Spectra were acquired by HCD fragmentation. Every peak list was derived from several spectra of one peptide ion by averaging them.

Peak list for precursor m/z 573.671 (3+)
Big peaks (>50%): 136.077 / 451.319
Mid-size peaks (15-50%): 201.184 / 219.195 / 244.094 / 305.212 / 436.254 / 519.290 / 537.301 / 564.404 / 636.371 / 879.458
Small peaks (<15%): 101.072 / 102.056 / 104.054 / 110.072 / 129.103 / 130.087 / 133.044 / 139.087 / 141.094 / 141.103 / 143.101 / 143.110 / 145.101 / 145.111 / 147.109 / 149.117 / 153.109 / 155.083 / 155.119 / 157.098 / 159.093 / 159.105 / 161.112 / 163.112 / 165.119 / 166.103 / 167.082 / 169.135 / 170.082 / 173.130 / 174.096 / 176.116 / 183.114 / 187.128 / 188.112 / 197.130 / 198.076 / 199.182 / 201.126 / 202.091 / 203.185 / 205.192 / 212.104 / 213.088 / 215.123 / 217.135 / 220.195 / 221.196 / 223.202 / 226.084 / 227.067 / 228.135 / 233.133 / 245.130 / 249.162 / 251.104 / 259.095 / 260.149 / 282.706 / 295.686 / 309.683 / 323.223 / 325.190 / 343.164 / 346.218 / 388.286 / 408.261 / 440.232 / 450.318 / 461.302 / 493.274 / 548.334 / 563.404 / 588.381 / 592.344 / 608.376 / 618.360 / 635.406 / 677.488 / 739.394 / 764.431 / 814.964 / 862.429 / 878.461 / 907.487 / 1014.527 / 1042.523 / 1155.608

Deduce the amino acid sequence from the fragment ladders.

Converting the precursor at m/z 573.671 (3+) to neutral mass gives 1717.991 Da.

y ions, from the C-terminus, starting at water plus a proton (19.018):
y1 451.319: +432.301 = K(+304.21)
y2 564.404: +113.085 = L/I
y3 677.488: +113.084 = L/I
Beyond the last y ion, up to the whole peptide (MH+): 1041.51 = a stretch of undetermined residues

b ions, from the N-terminus, starting at a proton (1.007):
b1 436.254: +435.247 = M with the terminal +304.21
b2 537.301: +101.047 = T
b3 636.371: +99.070 = V
b4 764.431: +128.060 = Q
b5 879.458: +115.027 = D
b6 1042.523: +163.065 = Y
b7 1155.608: +113.085 = L/I
Whole peptide (MH+, less water) minus the last b ion: 545.38 = maybe K(+304.21) + L/I; order not shown

The peptide assignment is (+304.21)-MTVQDYLLK(+304.21), for which the calculated mass is 1717.990 Da. These steps cannot tell L from I.

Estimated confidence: 99%
Marked peaks: 136.077: imm(Y) | 451.319: y1 | 879.458: b5 | 564.404: y2 | 436.254: b1 | 537.301: b2 | 305.212: intact tag | 519.290: b2-H2O | 636.371: b3 | 244.094: int QD | 1042.523: b6 | 101.072: imm(Q) | 677.488: y3 | 764.431: b4 | 618.360: b3-H2O | 228.135: int VQ | 104.054: imm(M) | 1014.527: a6 | 608.376: a3 | 343.164: int VQD | 173.130: int TV-CO | 201.126: int TV | 408.261: a1 | 862.429: b5-NH3 | 282.706: y2^2 | 1155.608: b7 | 183.114: int TV-H2O